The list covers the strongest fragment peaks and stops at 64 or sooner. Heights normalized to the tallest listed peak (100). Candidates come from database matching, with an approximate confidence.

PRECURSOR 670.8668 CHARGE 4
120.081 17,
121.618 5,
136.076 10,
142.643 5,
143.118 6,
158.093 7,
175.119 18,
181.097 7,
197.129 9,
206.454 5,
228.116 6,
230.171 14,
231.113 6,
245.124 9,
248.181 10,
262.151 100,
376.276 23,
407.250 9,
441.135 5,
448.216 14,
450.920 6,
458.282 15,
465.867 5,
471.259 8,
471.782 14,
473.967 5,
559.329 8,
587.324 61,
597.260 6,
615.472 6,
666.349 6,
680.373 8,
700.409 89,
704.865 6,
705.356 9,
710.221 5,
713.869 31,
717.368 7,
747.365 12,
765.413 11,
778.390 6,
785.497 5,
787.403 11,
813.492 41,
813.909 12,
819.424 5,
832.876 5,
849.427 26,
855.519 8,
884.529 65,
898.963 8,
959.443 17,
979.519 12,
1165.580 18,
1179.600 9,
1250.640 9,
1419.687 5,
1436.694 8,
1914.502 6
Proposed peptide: [TMT6plex]-LDEILAVAAEPTLRPDIADADSR - confident
Chemical formula: C113[13C]4H195N30[15N]O40; Calculated mass: 2679.4282 Da; Mass error: +3.7 ppm; Intensity explained: 66%; Cleavages seen: 14 of 22; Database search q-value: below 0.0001; Organism: Mus musculus; Precursor neutral mass: 2679.438 Da; Residues whose order the peaks leave open: L1-D2, P11-R14, P15-D16, I17-D19, A20-D21
Fragment matches:
262.151: y2
700.409: b4
884.529: b6
587.324: b3
813.492: b5
713.869: y13 2+
849.427: y16 2+
175.119: y1
959.443: y9
458.282: b2
448.216: y4
230.171: tag ion
747.365: y7
813.909: y15 2+
705.356: y13-NH3 2+
245.124: y2-NH3
559.329: a3
898.963: y17 2+
680.373: int(PTLRPD)
158.093: y1-NH3
778.390: y14 2+
704.865: y13-H2O 2+
785.497: a5

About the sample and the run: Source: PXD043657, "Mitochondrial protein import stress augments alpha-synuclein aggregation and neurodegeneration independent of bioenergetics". Taxon: Mus musculus. Conditions of this sample: material: spinal cord, Triton X-100 insoluble fraction; extract: 0.5% Triton X-100 insoluble fraction. Protein digestion was performed with trypsin. The mass spectrometer used for acquisition was Orbitrap Fusion Lumos.